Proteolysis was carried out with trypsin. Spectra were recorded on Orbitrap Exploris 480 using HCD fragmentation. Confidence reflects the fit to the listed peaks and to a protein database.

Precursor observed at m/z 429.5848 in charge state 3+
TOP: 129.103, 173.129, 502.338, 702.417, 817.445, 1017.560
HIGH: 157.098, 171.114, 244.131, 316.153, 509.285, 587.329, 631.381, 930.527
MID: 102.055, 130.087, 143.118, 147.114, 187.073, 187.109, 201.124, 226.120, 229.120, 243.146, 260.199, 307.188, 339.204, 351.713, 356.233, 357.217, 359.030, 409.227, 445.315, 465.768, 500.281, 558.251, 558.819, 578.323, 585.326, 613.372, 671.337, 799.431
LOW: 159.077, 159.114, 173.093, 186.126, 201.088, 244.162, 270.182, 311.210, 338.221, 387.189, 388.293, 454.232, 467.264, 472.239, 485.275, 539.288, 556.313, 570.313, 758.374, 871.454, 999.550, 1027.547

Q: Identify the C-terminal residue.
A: K (lysine).

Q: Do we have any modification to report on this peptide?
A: Negative.

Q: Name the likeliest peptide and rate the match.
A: IGVSLDAEGGKLK
Conf.: secure

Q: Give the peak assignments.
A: {"102.055": "E immonium", "129.103": "y1-H2O", "130.087": "y1-NH3", "143.118": "a2", "147.114": "y1", "157.098": "int GV", "159.077": "int DA-CO", "159.114": "int VS-CO", "171.114": "b2", "173.093": "int AE-CO", "173.129": "int SL-CO", "186.126": "int GK", "187.073": "int DA", "187.109": "int VS", "201.088": "int AE", "201.124": "int SL", "226.120": "int GVS-H2O", "229.120": "int LD", "243.146": "int GGK", "244.131": "int GVS", "260.199": "y2", "270.182": "b3", "307.188": "y6-H2O++", "316.153": "int SLD", "339.204": "b4-H2O", "351.713": "y7++", "356.233": "int GGKL", "357.217": "b4", "387.189": "int SLDA", "388.293": "y3", "409.227": "y8++", "445.315": "y4", "465.768": "y9++", "500.281": "y10-H2O++", "502.338": "y5", "509.285": "y10++", "558.819": "y11++", "578.323": "y12-H2O++", "585.326": "b6", "587.329": "y12++", "613.372": "y6-H2O", "631.381": "y6", "702.417": "y7", "799.431": "y8-H2O", "817.445": "y8", "930.527": "y9", "999.550": "y10-H2O", "1017.560": "y10", "1027.547": "b11"}

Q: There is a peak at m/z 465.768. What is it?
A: m/z 465.768 is y9++: the last 9 residues (LDAEGGKLK), charge 2+.

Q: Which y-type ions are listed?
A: y1, y2, y3, y4, y5, y6, y7, y8, y9, y10, y11 and y12.

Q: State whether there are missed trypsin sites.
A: Count: 1. Location: after K11.